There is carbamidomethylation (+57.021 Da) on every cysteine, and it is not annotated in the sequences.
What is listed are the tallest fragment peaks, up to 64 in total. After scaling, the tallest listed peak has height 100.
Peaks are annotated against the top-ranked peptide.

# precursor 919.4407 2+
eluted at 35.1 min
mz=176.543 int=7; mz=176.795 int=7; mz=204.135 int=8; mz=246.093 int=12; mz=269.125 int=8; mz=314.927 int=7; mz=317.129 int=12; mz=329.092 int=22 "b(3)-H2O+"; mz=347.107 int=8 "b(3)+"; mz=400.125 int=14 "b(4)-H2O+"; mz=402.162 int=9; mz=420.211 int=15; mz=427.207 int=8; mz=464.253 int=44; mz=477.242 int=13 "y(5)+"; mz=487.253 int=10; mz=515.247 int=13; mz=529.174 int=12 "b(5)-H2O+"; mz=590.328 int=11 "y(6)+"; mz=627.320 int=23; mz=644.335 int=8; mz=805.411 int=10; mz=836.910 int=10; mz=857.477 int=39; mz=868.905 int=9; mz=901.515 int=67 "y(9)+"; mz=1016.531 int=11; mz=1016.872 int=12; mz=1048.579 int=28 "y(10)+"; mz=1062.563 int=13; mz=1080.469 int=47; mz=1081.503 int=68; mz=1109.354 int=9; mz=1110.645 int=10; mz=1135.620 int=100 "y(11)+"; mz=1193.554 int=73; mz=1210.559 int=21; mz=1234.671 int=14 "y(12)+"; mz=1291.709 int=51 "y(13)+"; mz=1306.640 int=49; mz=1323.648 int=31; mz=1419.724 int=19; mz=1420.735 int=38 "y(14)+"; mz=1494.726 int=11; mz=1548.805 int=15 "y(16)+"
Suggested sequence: ECGAEGVSFPTIIASGSR
Confidence in the match: 0.99
Alternatives: none
Calculated monoisotopic mass: 1836.8676 Da; Error: -0.4 ppm; From protein: Aminopeptidase YpdF (ypdF, A0A0D8FS76); Observed mass: 1836.867 Da; Order taken from the database: E1-C2, P10-I12, A14-R18

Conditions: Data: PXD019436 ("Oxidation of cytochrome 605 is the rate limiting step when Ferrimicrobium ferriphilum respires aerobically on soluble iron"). Taxonomy: Ferrimicrobium acidiphilum DSM 19497. The study asks which respiratory proteins let the acidophilic actinobacterium Ferrimicrobium acidiphilum oxidise extracellular ferrous iron, combining in situ absorbance kinetics on intact cells with genomic and proteomic analysis. For the proteome, a single cell pellet was digested and fractionated offline into 12 fractions, each analysed by LC-MS/MS. Conditions of this sample: strain: DSM 19497; material: cells. Digest: trypsin. MS/MS on Orbitrap Fusion, fragmentation by HCD.